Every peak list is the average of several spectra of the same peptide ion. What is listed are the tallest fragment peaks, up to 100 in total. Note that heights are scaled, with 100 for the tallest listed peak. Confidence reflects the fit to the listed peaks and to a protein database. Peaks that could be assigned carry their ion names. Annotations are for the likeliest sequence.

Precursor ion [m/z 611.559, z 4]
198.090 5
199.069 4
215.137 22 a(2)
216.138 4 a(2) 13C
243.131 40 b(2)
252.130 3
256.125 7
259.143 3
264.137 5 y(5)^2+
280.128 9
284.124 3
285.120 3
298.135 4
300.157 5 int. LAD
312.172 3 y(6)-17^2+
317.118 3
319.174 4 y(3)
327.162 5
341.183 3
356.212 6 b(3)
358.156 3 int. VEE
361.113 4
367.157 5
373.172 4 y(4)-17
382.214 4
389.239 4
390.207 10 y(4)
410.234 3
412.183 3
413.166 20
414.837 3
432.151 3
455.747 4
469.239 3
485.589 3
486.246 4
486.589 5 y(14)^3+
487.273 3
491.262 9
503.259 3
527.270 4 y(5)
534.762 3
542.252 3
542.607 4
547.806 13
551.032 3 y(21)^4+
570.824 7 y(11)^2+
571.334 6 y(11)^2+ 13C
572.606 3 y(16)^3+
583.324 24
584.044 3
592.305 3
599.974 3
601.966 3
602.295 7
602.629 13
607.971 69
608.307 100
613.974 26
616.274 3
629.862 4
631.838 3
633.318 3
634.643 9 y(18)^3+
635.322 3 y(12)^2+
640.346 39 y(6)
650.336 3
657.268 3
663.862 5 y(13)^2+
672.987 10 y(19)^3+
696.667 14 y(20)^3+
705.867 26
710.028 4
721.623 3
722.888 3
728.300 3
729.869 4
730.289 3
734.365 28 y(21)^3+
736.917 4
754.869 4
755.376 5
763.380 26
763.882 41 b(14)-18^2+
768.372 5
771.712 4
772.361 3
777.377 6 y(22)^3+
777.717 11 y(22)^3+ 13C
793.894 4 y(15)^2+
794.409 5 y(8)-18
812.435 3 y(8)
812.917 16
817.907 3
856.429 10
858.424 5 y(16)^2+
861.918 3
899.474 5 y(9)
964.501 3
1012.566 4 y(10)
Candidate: IELADSVEEMGEKLSATLHASGR (0.99)
PTMs: none | Formula: C102H171N29O38S | Calculated mass: 2442.2061 Da | Explained intensity: 37% | Backbone bonds with an ion: 18 of 22 | Order not shown by the fragments: S6-V7, A16-T17, S21-R23

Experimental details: The biological material was derived from Zea mays. Method used for fragmentation: CID.